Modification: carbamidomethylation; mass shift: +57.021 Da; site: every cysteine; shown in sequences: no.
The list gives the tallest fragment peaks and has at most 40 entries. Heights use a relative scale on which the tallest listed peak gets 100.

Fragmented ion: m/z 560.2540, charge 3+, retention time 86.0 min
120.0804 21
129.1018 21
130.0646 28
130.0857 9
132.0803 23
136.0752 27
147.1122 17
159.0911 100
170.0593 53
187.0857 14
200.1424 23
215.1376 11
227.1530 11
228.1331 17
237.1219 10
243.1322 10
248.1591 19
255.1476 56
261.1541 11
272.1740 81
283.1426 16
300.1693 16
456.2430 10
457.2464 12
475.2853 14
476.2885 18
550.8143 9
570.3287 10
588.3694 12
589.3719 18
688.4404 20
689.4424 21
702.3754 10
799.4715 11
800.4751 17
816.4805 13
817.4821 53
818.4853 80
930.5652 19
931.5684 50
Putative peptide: FTYSMDTMEQALNK
Posterior probability: 60%
Other possibilities: other (prob. 40%)
Peaks accounted for:
120.08	immonium F
129.10	y1-H2O
130.09	y1-NH3
136.08	immonium Y
147.11	y1
261.15	y2
702.38	y6

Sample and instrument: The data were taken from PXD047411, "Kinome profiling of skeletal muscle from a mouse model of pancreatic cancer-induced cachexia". Species of origin: Mus musculus. Experimental condition: strain: C57BL/6J; material: quadriceps muscle; extract: multiplexed kinase inhibitor bead enrichment. The proteins underwent trypsin digestion. Data were collected with HCD fragmentation on Q Exactive HF.